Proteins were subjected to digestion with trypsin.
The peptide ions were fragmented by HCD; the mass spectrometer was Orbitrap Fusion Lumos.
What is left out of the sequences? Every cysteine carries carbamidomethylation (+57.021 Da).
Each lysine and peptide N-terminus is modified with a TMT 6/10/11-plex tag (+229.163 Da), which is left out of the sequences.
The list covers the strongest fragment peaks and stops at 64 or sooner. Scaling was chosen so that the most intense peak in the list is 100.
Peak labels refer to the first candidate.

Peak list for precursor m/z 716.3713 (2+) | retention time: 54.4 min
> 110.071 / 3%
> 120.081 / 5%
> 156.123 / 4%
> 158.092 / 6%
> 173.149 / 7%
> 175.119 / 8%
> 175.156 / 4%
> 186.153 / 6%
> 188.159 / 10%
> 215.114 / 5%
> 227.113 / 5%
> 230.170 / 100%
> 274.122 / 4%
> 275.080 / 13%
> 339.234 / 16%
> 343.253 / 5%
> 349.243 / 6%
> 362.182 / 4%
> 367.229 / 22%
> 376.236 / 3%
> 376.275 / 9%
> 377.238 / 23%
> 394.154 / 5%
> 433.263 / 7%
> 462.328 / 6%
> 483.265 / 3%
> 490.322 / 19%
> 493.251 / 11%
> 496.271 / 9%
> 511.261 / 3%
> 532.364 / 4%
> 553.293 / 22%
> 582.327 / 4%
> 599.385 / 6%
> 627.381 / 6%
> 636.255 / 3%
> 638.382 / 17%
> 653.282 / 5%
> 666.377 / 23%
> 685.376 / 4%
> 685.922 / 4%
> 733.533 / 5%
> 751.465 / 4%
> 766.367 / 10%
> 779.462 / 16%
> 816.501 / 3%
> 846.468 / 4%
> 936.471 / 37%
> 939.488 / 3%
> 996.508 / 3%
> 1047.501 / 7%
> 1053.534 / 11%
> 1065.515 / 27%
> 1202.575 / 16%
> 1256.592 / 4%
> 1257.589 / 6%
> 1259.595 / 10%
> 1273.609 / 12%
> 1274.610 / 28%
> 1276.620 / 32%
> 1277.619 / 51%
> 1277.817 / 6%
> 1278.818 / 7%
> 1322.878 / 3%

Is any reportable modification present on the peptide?
Modifications to report: none.

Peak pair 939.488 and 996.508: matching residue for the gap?
Gap: 57.020 | Match: glycine (G) | Residue mass: 57.021

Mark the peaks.
y1 at 175.12; y5 at 493.25; y6 at 653.28; y7 at 766.37; y9 at 936.47; y10 at 1065.52; b1 at 367.23; b2 at 496.27; b3 at 553.29; b4 at 666.38; b5 at 779.46; b6 at 939.49; b7 at 996.51; b8 at 1053.53; y1-NH3 at 158.09; y2-NH3 at 215.11; y3-NH3 at 362.18; y6-NH3 at 636.26; y10-H2O at 1047.50; a1 at 339.23; a4 at 638.38; a5 at 751.47; int(CGG) at 275.08; immonium H at 110.07; immonium F at 120.08; tag ion at 230.17

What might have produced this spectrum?
  HEGILCGGFGR - almost certain

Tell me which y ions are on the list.
y1, y5, y6, y7, y9 and y10.